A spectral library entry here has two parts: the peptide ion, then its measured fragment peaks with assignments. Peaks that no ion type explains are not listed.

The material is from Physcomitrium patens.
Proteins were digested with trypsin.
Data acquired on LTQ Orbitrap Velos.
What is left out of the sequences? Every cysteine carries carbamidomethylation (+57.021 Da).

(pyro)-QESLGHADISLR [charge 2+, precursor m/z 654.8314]
175.119=0.01 "y1"
328.114=0.01 "b3"
375.235=0.03 "y3"
488.318=0.10 "y4"
603.346=0.15 "y5"
607.282=0.11 "a6"
635.278=0.12 "b6"
674.382=0.45 "y6"
706.316=0.05 "b7"
811.441=0.33 "y7"
821.343=0.16 "b8"
868.463=0.59 "y8"
934.431=0.08 "b9"
981.548=0.04 "y9"
1003.441=0.05 "b10-18"
1021.450=0.05 "b10"
1068.576=0.05 "y10"
1116.531=0.03 "b11-18"
1308.646=1.00 "precursor"
Match probability: 0.99

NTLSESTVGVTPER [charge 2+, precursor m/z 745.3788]
188.104=0.01 "a2"
198.088=0.01 "b2-18"
216.099=0.03 "b2"
311.172=0.03 "b3-18"
329.183=0.02 "b3"
398.204=0.01 "b4-18"
401.216=0.04 "y3"
416.216=0.01 "b4"
502.264=0.07 "y4"
658.353=0.25 "y6"
757.423=0.12 "y7"
858.470=0.14 "y8"
945.504=0.36 "y9"
1074.546=0.32 "y10"
1161.578=1.00 "y11"
1274.664=0.35 "y12"
Match probability: 0.99